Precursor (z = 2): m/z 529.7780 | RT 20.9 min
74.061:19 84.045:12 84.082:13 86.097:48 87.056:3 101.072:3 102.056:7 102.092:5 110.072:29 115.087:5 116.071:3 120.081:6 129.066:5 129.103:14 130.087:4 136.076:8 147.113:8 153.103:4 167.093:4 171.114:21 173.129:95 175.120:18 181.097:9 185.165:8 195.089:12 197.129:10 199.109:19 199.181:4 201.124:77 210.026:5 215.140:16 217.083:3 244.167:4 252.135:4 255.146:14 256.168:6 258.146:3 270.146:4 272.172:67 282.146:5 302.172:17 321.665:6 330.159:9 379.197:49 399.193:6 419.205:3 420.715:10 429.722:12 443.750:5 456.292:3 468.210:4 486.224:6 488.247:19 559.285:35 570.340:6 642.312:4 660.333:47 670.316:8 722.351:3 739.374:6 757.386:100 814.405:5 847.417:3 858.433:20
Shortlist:
1) SLTPTASEPR, probability 99%
Elemental formula: C44H75N13O17
Matched intensity: 78%
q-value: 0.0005
Protein: XPG N-terminal domain-containing protein (FUG_LOCUS244973, A0A4E9DUB5)
Protein positions: 348-357
Protein's organism: Gibberella zeae
Residues whose order the peaks leave open: S1-L2, S7-E8
Peak assignments:
757.386: y7
173.129: a2
201.124: b2
272.172: y2
379.197: y7++
86.097: imm(L/I)
660.333: y6
559.285: y5
171.114: TP-CO internal
858.433: y8
74.061: imm(T)
488.247: y4
199.109: TP internal
175.120: y1
302.172: b3
215.140: LT internal
255.146: y2-NH3
429.722: y8++
84.045: imm(E-H2O)
420.715: y8-H2O++
197.129: LT-H2O internal
181.097: TP-H2O internal
102.056: imm(E)
739.374: y7-H2O
486.224: PTASE internal
321.665: y6-H2O++
252.135: PTA-H2O internal
270.146: PTA internal
217.083: SE internal

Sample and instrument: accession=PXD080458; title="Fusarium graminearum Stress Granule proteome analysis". Derived from Fusarium graminearum. Recorded for this sample: extract: stress granule-enriched fraction. Digestion: trypsin. Mass spectrometer used: Q Exactive.